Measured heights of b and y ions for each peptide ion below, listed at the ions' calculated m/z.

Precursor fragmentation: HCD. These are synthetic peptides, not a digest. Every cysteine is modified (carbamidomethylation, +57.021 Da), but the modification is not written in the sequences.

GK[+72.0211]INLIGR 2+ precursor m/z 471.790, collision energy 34
175.119	41	y1
232.140	17	y2
258.145	57	b2
345.224	18	y3
371.229	7	b3
458.309	12	y4
572.352	60	y5
685.436	100	y6

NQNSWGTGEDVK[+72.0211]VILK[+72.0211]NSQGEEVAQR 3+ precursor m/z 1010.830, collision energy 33
175.119	85	y1
243.109	29	b2
303.178	36	y2
374.215	38	y3
444.184	15	b4
473.283	24	y4
502.244	14	y9(2+)
602.326	23	y5
788.390	47	y7
916.448	27	y8
1003.480	58	y9
1117.523	100	y10
1188.492	24	b11
1279.604	14	b22(2+)
1317.639	47	y11
1430.723	40	y12
1543.807	26	y13

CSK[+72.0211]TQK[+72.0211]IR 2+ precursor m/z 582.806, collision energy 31
175.119	50	y1
288.203	23	y2
308.692	1	y4(2+)
359.216	1	y5(2+)
448.186	1	b3
459.274	13	y6(2+)
488.319	21	y3
502.790	4	y7(2+)
616.378	40	y4
717.425	100	y5
917.541	49	y6
1004.573	17	y7

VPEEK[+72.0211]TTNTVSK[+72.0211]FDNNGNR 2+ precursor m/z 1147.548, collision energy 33
175.119	19	y1
197.128	13	b2
326.171	13	b3
346.183	16	y3
455.214	22	b4
460.226	10	y4
574.269	70	y5
655.330	31	b5
689.296	30	y6
756.377	14	b6
836.365	56	y7
971.468	7	b8
1036.481	31	y8
1123.513	100	y9
1222.581	50	y10
1323.629	35	y11
1437.672	49	y12
1538.719	63	y13
1639.767	54	y14
1839.883	13	y15

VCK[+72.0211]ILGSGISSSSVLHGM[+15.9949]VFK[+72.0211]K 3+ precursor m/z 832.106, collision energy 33
147.113	52	y1
347.229	65	y2
494.297	38	y3
704.369	12	y12(2+)
747.885	23	y13(2+)
797.423	75	y6
904.964	65	y17(2+)
934.482	70	y7
961.506	100	y18(2+)
1018.048	36	y19(2+)
1047.566	41	y8
1146.634	20	y9
1233.666	32	y10
1320.698	18	y11
1407.730	29	y12
1494.762	44	y13

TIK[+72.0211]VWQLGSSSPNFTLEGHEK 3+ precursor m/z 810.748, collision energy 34
147.113	14	y1
215.139	20	b2
276.155	6	y2
350.705	5	b5(2+)
413.214	9	y3
414.734	4	b6(2+)
415.255	85	b3
470.236	32	y4
471.276	4	b7(2+)
499.787	3	b8(2+)
514.324	26	b4
537.764	3	y9(2+)
586.291	36	y10(2+)
599.278	28	y5
629.807	4	y11(2+)
700.403	12	b5
712.362	27	y6
716.839	5	y13(2+)
745.350	4	y14(2+)
801.892	5	y15(2+)
813.410	40	y7
828.461	15	b6
941.545	6	b7
958.961	6	y17(2+)
960.479	32	y8
998.567	4	b8
1074.521	25	y9
1171.574	100	y10
1258.606	27	y11
1345.638	18	y12
1432.670	11	y13
1489.692	44	y14
1602.776	21	y15

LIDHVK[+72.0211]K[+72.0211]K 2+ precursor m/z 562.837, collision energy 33
147.113	17	y1
227.175	20	b2
342.202	9	b3
347.229	27	y2
392.240	56	y5(2+)
449.753	62	y6(2+)
479.261	16	b4
506.295	43	y7(2+)
547.345	54	y3
578.330	19	b5
646.413	45	y4
778.446	12	b6
783.472	39	y5
898.499	100	y6
978.562	13	b7
1011.583	10	y7

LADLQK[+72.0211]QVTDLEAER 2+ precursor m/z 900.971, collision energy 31
175.119	28	y1
185.128	17	b2
300.155	100	b3
304.162	11	y2
375.199	29	y3
413.239	22	b4
417.204	1	y7(2+)
504.241	19	y4
535.298	1	b9(2+)
541.298	15	b5
617.325	37	y5
630.825	2	y10(2+)
649.354	1	b11(2+)
694.854	4	y11(2+)
732.352	21	y6
741.414	10	b6
808.910	1	y13(2+)
813.915	1	b14(2+)
833.400	66	y7
869.473	6	b7
932.468	42	y8
968.541	3	b8
1060.527	58	y9
1069.589	1	b9
1184.616	2	b10
1260.643	48	y10
1297.700	1	b11
1388.702	20	y11
1426.742	1	b12
1501.786	2	y12
1616.813	3	y13
1626.822	1	b14
1687.850	2	y14

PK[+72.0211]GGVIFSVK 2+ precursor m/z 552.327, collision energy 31
147.113	100	y1
246.181	35	y2
256.147	5	b5(2+)
298.176	62	b2
333.213	10	y3
355.198	17	b3
386.224	30	b7(2+)
412.219	3	b4
480.282	12	y4
503.800	4	y9(2+)
511.287	43	b5
593.366	17	y5
624.372	25	b6
749.456	6	y7
771.440	11	b7
806.477	88	y8
858.472	18	b8
1006.593	38	y9

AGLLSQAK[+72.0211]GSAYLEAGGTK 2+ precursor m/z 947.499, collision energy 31
129.066	1	b2
147.113	10	y1
242.150	87	b3
248.160	5	y2
305.182	8	y3
355.234	17	b4
362.203	28	y4
433.241	40	y5
442.266	13	b5
455.237	1	y9(2+)
493.269	1	b10(2+)
562.283	35	y6
570.325	6	b6
610.320	2	b12(2+)
641.362	10	b7
662.841	1	y13(2+)
675.367	23	y7
731.383	2	b14(2+)
826.928	2	y16(2+)
838.430	28	y8
841.478	7	b8
898.499	2	b9
909.468	15	y9
985.531	2	b10
996.500	21	y10
1053.521	100	y11
1219.632	1	b12
1253.637	57	y12
1324.674	53	y13
1332.716	1	b13
1452.733	13	y14
1539.765	37	y15
1652.849	1	y16

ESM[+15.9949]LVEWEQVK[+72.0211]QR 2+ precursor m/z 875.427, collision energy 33
175.119	53	y1
217.082	3	b2
303.178	15	y2
364.117	30	b3
477.201	12	b4
503.294	20	y3
576.270	4	b5
602.362	13	y4
730.421	23	y5
859.463	38	y6
1045.542	58	y7
1174.585	100	y8
1273.654	40	y9
1386.738	14	y10
1575.736	5	b12

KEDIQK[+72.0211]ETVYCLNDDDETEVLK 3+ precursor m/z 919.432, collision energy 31
147.113	49	y1
258.145	11	b2
260.197	50	y2
359.265	18	y3
373.172	13	b3
407.719	17	b6(2+)
472.240	11	b7(2+)
486.256	26	b4
488.308	16	y4
522.764	32	b8(2+)
532.243	1	y9(2+)
572.298	4	b9(2+)
589.356	33	y5
614.314	24	b5
645.807	5	y11(2+)
653.830	1	b10(2+)
718.398	26	y6
814.430	34	b6
833.425	34	y7
847.409	4	b13(2+)
904.922	1	b14(2+)
907.412	1	y15(2+)
943.473	35	b7
948.452	41	y8
1019.949	1	b16(2+)
1044.521	40	b8
1063.479	56	y9
1071.991	2	y17(2+)
1143.589	69	b9
1177.522	100	y10
1290.606	55	y11
1305.592	1	b21(2+)
1306.652	26	b10

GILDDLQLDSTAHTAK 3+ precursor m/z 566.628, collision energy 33
147.113	56	y1
171.113	82	b2
218.150	14	y2
284.197	14	b3
319.198	11	y3
456.257	23	y4
592.817	10	y11(2+)
628.341	16	y6
707.844	12	y13(2+)
715.373	34	y7
830.400	97	y8
943.484	100	y9
1071.543	32	y10